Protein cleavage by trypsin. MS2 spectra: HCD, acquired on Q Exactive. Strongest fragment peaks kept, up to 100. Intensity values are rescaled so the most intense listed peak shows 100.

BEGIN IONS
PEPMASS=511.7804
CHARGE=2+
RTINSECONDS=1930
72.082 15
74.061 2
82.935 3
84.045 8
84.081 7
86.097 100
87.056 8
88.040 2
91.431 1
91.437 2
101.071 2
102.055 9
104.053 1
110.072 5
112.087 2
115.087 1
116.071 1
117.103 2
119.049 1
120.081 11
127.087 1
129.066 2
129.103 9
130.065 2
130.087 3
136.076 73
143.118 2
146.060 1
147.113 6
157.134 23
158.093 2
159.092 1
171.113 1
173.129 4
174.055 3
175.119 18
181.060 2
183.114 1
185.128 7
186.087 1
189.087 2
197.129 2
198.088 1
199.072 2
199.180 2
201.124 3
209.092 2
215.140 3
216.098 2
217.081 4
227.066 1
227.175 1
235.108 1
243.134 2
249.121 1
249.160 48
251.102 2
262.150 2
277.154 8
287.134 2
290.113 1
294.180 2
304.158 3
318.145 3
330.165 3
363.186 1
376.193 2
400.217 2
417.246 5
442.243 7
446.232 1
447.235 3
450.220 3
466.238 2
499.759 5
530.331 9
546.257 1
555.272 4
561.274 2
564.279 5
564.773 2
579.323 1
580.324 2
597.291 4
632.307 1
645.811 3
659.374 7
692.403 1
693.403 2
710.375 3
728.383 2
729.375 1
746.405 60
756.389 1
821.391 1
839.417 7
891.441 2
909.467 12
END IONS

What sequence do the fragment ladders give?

For the precursor at m/z 511.7804 in charge state 2+, the neutral mass is 1021.546 Da.

y ions in order from the C-terminus, measured from water plus a proton (19.018):
y1 175.119: +156.101 = R
y2 304.158: +129.039 = E
y3 417.246: +113.088 = L/I
y4 530.331: +113.085 = L/I
y5 659.374: +129.043 = E
y6 746.405: +87.031 = S
y7 909.467: +163.062 = Y
How far from the last y ion to MH+? 113.09 = L/I

Spectrum assigned to LYSELLER (calc. 1021.544 Da). Caveat: nothing in these steps tells L from I.

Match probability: 99%
Ions assigned: 175.119 (y1); 304.158 (y2); 417.246 (y3); 530.331 (y4); 659.374 (y5); 746.405 (y6); 909.467 (y7); 277.154 (b2); 158.093 (y1-NH3); 287.134 (y2-NH3); 400.217 (y3-NH3); 729.375 (y6-NH3); 446.232 (y7-H2O(2+)); 249.160 (a2); 189.087 (internal SE-CO); 199.072 (internal SE-H2O); 199.180 (internal LL-CO); 215.140 (internal EL-CO); 217.081 (internal SE); 227.175 (internal LL); 243.134 (internal EL); 251.102 (internal YS); 330.165 (internal SEL); 84.045 (immonium E-H2O); 86.097 (immonium L/I); 102.055 (immonium E); 112.087 (immonium R-NH3); 136.076 (immonium Y)